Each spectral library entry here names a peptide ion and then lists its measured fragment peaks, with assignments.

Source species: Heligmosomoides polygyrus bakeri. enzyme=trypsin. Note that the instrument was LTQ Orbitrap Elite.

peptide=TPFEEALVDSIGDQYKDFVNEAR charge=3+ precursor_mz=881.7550
848.074,100.00 "y22(3+)"
928.445,99.66 "y16(2+)"
1020.505,86.47 "y18(2+)"
1085.025,85.16 "y19(2+)"
1223.081,77.69 "y21(2+)"
984.986,77.25 "y17(2+)"
878.912,75.98 "y15(2+)"
1149.546,75.49 "y20(2+)"
875.753,43.82 "parent-H2O(3+)"
821.397,43.36 "y14(2+)"
171.112,29.69 "a2"
199.107,27.76 "b2"
721.339,25.85 "y12(2+)"
475.219,25.59 "b4"
850.406,24.60 "y7"
675.298,21.73 "b6"
346.176,20.85 "b3"
120.080,20.63 "immonium F"
604.260,19.09 "b5"
246.154,18.47 "y2"
978.500,17.96 "y8"
788.382,17.02 "b7"
1441.672,16.96 "y12"
1141.557,16.36 "y9"
735.379,15.10 "y6"
374.173,13.29 "internal PFE"
277.118,11.60 "internal FE"
1076.018,11.45 "y19-H2O(2+)"
489.245,11.33 "y4"
777.881,10.65 "y13(2+)"
635.314,10.52 "y10(2+)"
887.451,9.86 "b8"
503.215,9.83 "internal PFEE"
842.071,9.80
217.133,9.67
815.723,9.11 "y21(3+)"
1269.618,8.62 "y10"
626.306,8.32 "y10-H2O(2+)"
574.251,7.89 "internal PFEEA"
1002.476,7.75 "b9"
657.290,7.02 "b6-H2O"
687.337,6.98 "internal PFEEAL"
406.160,6.76 "internal FEE"
249.126,6.63
571.284,6.40 "y9(2+)"
175.118,6.08 "y1"
129.102,6.03
588.313,6.02 "y5"
760.389,5.84 "a7"
692.828,5.73 "y11(2+)"
1071.499,5.18 "b10-H2O"
586.253,4.94 "b5-H2O"
447.223,4.93 "a4"
976.493,4.80
770.377,4.79 "b7-H2O"
330.130,4.49 "internal EEA"
1204.593,4.42
477.187,4.42
576.268,4.42 "a5"
786.405,4.37
328.163,4.30 "b3-H2O"
1384.648,4.18 "y11"
1089.510,4.15 "b10"
919.439,4.03 "y16-H2O(2+)"
Match probability: 99%

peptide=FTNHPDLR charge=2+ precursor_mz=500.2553
288.202,100.00 "y2"
426.720,24.71 "y7(2+)"
751.385,23.89 "y6"
712.305,20.97 "b6"
472.231,20.32
120.080,19.81 "immonium F"
637.342,18.40 "y5"
319.174,18.29 "y5(2+)"
491.743,16.61 "parent-NH3(2+)"
376.196,16.33 "y6(2+)"
221.128,13.95 "a2"
110.070,12.57 "immonium H"
176.106,7.89
418.208,7.38 "y7-NH3(2+)"
249.122,7.29 "b2"
252.107,7.26 "internal NH"
852.433,6.37 "y7"
367.673,6.03
224.114,5.11 "internal NH-CO"
231.113,5.01 "b2-H2O"
359.169,4.79
483.246,4.10
695.281,4.04 "b6-NH3"
431.710,3.98
345.155,3.81 "b3-H2O"
353.157,3.74 "internal TNH"
219.134,3.59
482.244,3.23
734.359,2.95 "y6-NH3"
335.155,2.72
350.141,2.72
464.189,2.68 "internal NHPD"
403.230,2.59 "y3"
212.118,2.56
235.088,2.56
545.330,2.38
565.236,2.34
201.122,2.18
240.113,2.11
423.198,1.99
271.176,1.99 "y2-NH3"
478.243,1.90
207.094,1.85
281.044,1.85
863.401,1.72
136.080,1.62
835.412,1.53 "y7-NH3"
460.721,1.41
166.052,1.21
825.388,1.03 "b7"
Match probability: 98%

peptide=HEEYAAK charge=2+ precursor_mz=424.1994
748.311,100.00
633.284,79.88
534.216,49.80
110.071,43.36 "immonium H"
215.102,37.23
528.248,34.99
129.101,34.62 "y1-H2O"
187.109,31.54
563.768,31.18
147.112,30.83 "y1"
562.225,27.56
630.253,24.88 "b5"
612.311,23.79
661.363,22.88
419.188,21.06
379.712,19.49
175.118,18.79
130.086,18.77 "y1-NH3"
710.337,18.30 "y6"
590.326,17.91
267.109,16.63 "b2"
499.251,16.36
169.097,15.01
559.216,14.16 "b4"
350.672,13.73
218.148,13.37 "y2"
701.285,12.81 "b6"
249.078,12.28
253.130,12.24
157.097,12.24
185.095,10.46
345.185,10.18
120.080,9.73
396.151,9.66 "b3"
732.370,9.66
290.145,9.59
489.280,8.80
442.241,8.27
618.306,8.24
581.293,7.98 "y5"
136.075,6.84 "immonium Y"
370.705,6.81
152.070,6.55
730.291,6.37
251.072,6.09
239.114,6.01 "a2"
200.135,5.32
673.294,5.10 "a6"
376.185,5.01
829.347,4.53
378.138,4.38 "b3-H2O"
145.065,4.25
406.125,4.20
256.129,3.74
171.100,3.71
143.117,3.67
295.108,3.52
221.624,3.50
330.144,3.43
666.357,3.36
127.075,3.36
823.380,3.29
317.146,3.23
117.057,2.84
Match probability: 99%